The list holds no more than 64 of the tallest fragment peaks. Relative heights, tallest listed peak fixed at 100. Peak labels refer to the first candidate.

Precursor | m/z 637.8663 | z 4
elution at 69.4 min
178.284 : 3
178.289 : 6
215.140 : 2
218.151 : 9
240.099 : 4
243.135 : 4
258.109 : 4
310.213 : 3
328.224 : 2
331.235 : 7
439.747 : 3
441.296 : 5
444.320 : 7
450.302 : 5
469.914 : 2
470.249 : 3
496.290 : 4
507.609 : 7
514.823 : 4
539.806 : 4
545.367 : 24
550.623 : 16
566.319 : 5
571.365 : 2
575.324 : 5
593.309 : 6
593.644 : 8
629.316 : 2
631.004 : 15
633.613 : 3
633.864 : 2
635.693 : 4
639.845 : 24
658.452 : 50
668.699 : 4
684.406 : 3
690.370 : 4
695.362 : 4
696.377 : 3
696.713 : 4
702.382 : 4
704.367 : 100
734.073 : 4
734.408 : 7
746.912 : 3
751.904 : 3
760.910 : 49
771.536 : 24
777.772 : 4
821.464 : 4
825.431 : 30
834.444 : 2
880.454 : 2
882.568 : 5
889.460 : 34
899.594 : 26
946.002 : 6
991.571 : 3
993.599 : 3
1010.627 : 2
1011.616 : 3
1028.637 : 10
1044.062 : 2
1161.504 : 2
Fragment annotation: 215.140 internal-IT, 218.151 y2, 240.099 internal-EQ-H2O, 243.135 internal-EI, 258.109 internal-EQ, 310.213 internal-LIT-H2O, 328.224 internal-LIT, 331.235 y3, 439.747 b8++, 441.296 y8-H2O++, 444.320 y4, 450.302 y8++, 469.914 b13+++, 470.249 b13+++ M+1, 496.290 b9++, 507.609 b14+++, 514.823 y9++, 539.806 b10++, 545.367 y5, 550.623 b15+++, 566.319 b11-H2O++, 571.365 y10++, 575.324 b11++, 593.309 b16+++, 593.644 b16+++ M+1, 631.004 b17+++, 633.613 prec-NH3++++, 633.864 prec-NH3++++ M+1, 639.845 b12++, 658.452 y6, 668.699 b18+++, 684.406 b6, 695.362 b13-H2O++, 702.382 b19+++, 704.367 b13++, 751.904 b14-H2O++, 760.910 b14++, 771.536 y7, 777.772 b21+++, 821.464 b7, 825.431 b15++, 880.454 b16-H2O++, 882.568 y8-NH3, 889.460 b16++, 899.594 y8, 946.002 b17++, 991.571 b9, 1010.627 y9-H2O, 1011.616 y9-NH3, 1028.637 y9, 1044.062 b19-H2O++
Putative peptide: TRAEILHGISAEELEQLITLIAK 99%
Mods: none
Chemical formula: C113H194N30O36
Mass error: +3.5 ppm
Matched intensity: 92%
Protein: Transcriptional regulator SlyA (slyA, P0A8W3)
Position in protein: 110-132
Protein's organism: Escherichia coli
Observed mass: 2547.436 Da
Order taken from the database: T1-L6, A22-K23

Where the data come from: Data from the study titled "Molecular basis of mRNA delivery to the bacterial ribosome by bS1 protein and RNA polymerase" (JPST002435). Biological source: Escherichia coli. Conditions of this sample: fraction: peptide SEC fraction 6. The digest was prepared with trypsin. The instrument was Orbitrap Fusion Lumos, and the fragmentation method was HCD.